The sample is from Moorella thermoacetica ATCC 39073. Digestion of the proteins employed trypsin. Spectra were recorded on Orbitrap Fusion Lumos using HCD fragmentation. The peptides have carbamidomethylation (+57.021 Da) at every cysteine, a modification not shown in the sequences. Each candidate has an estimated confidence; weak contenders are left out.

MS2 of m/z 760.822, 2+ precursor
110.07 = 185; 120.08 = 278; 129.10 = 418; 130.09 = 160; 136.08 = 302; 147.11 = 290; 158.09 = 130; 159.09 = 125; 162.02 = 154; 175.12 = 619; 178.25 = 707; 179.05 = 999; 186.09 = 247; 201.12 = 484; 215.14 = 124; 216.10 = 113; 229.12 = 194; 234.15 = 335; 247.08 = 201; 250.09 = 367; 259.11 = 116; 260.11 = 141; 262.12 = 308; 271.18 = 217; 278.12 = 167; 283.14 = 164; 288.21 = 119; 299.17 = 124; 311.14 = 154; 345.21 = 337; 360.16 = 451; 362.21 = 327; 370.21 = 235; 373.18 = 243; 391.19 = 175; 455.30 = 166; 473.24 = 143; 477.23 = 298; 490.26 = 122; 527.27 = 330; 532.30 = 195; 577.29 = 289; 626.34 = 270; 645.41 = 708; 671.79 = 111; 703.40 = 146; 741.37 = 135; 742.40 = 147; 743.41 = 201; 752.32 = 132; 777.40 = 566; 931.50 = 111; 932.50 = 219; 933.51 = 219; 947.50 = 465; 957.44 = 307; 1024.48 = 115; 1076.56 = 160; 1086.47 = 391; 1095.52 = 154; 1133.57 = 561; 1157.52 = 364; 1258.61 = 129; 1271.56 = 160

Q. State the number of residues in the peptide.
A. 13 residues in total.

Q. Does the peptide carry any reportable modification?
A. No modifications to list.

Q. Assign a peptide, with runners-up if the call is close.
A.
- LEFHVDTDEANAC - 0.99

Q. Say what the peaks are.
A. 179.05 (y1), 1086.47 (b9), 250.09 (y2), 1157.52 (b10), 527.27 (b4), 362.21 (a3), 957.44 (b8), 120.08 (immonium F), 626.34 (b5), 110.07 (immonium H), 1271.56 (b11), 741.37 (b6), 752.32 (prec-17^2+), 215.14 (a2), 671.79 (b12^2+)

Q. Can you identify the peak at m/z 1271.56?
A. m/z 1271.56 corresponds to b11, i.e. the first 11 residues (LEFHVDTDEAN), charge 1+.